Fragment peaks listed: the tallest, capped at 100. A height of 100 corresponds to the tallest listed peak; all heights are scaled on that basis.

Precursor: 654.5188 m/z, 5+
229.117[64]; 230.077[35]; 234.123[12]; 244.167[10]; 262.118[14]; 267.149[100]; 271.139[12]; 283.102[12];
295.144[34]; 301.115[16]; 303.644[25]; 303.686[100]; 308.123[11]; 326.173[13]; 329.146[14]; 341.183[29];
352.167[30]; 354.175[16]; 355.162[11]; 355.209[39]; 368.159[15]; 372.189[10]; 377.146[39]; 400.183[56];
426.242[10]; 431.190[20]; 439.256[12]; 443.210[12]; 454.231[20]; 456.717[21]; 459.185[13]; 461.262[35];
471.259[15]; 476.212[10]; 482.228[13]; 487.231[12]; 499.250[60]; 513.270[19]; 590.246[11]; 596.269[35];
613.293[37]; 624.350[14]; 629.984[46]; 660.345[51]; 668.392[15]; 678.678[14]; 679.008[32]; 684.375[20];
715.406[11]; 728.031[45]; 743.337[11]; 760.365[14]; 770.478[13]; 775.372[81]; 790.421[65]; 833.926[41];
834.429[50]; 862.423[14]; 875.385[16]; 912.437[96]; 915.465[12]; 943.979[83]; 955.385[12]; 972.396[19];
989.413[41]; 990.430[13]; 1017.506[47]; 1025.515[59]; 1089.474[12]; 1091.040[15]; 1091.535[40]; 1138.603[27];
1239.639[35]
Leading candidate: VEGNVNFDNVFFGYSPDKTIIHDFSAHAK (confident, 99%)
Modifications: none | Monoisotopic mass: 3267.5625 Da | Precursor neutral mass: 3267.558 Da
Annotated peaks: {"267.149": "FF-CO internal", "912.437": "y8", "943.979": "y17 2+", "775.372": "y7", "790.421": "y14 2+", "229.117": "b2", "499.250": "b5", "1025.515": "y9", "400.183": "b4", "660.345": "y6", "834.429": "y15 2+ 13C", "1017.506": "y18 2+", "833.926": "y15 2+", "989.413": "b9", "377.146": "NFD internal", "355.209": "y3", "613.293": "b6", "596.269": "b6-NH3", "230.077": "DN internal", "1239.639": "y11", "295.144": "FF internal", "679.008": "y18 3+ 13C", "352.167": "FFG internal", "341.183": "PDK internal", "1138.603": "y10", "456.717": "y8 2+", "684.375": "y12 2+", "972.396": "b9-NH3", "513.270": "y5", "301.115": "EGN internal", "875.385": "b8", "668.392": "PDKTII internal", "1091.040": "y19 2+", "368.159": "FGY internal", "262.118": "NF internal", "760.365": "b7", "329.146": "DNV internal", "678.678": "y18 3+", "482.228": "b5-NH3", "234.123": "NF-CO internal", "283.102": "EGN-H2O internal", "915.465": "y16 2+", "271.139": "GNV internal", "743.337": "b7-NH3", "308.123": "GYS internal", "476.212": "VNFD internal", "426.242": "y4", "372.189": "a4"}

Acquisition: Sample species: Streptococcus mutans serotype C. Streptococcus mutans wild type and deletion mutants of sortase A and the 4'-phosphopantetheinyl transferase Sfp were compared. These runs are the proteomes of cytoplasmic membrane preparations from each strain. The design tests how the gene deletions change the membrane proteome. Recorded for this sample: material: cytoplasmic membrane; medium: Terleckyj defined medium; genotype: wild type. Enzymatic digestion was performed using trypsin. Note that the instrument was Q Exactive HF.